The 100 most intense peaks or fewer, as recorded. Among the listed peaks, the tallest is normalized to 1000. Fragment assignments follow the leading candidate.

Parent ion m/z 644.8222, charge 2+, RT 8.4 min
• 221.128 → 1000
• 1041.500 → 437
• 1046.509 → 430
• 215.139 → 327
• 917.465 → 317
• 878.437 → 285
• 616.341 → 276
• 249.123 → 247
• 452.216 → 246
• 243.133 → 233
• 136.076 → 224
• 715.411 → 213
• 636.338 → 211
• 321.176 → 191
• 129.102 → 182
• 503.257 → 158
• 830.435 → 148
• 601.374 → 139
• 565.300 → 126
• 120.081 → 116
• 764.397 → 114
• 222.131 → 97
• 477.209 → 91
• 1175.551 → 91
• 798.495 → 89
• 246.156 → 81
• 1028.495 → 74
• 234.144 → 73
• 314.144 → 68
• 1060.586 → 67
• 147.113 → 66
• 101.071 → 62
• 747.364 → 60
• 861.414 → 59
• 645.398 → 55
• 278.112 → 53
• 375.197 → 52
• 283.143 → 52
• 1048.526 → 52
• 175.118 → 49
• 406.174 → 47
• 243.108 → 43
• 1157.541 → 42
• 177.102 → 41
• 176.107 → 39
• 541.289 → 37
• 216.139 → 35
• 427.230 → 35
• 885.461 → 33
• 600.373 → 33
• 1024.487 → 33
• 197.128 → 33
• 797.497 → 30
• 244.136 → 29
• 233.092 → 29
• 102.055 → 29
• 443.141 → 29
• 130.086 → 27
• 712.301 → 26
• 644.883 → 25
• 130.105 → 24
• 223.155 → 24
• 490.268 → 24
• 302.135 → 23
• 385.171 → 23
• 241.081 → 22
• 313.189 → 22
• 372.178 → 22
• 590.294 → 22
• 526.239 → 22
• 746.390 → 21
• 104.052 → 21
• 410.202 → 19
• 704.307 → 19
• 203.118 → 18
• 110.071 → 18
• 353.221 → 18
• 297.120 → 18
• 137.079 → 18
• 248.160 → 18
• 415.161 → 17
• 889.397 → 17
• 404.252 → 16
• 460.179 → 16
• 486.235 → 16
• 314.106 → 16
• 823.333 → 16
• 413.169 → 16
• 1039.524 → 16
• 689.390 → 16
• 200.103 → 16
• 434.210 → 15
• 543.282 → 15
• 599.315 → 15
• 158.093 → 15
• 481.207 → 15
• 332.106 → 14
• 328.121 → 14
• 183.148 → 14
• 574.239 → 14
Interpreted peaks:
1046.509,y9
215.139,a2
917.465,y8
616.341,y5
243.133,b2
715.411,y6
503.257,y4
830.435,y7
1175.551,y10
246.156,y2
1028.495,y9-H2O
101.071,imm Q
375.197,y3
175.118,y1
1157.541,y10-H2O
244.136,b2 M+1
102.055,imm E
302.135,int SDV
372.178,b3
486.235,y4-NH3
599.315,y5-NH3
158.093,y1-NH3
332.106,int ESD
574.239,b5
Best candidate: LEESDVLQEAR (confidence 0.99)
Chemical formula: C53H89N15O22
Calculated mass: 1287.6307 Da
Explained intensity: 33%
Bonds covered: 10 of 10
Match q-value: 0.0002
Measured neutral mass: 1287.630 Da
Residues the ladder does not order: none

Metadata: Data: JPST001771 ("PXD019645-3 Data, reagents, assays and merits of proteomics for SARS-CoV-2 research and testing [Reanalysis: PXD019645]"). Proteins were digested with trypsin. MS/MS acquired on Orbitrap Fusion Lumos.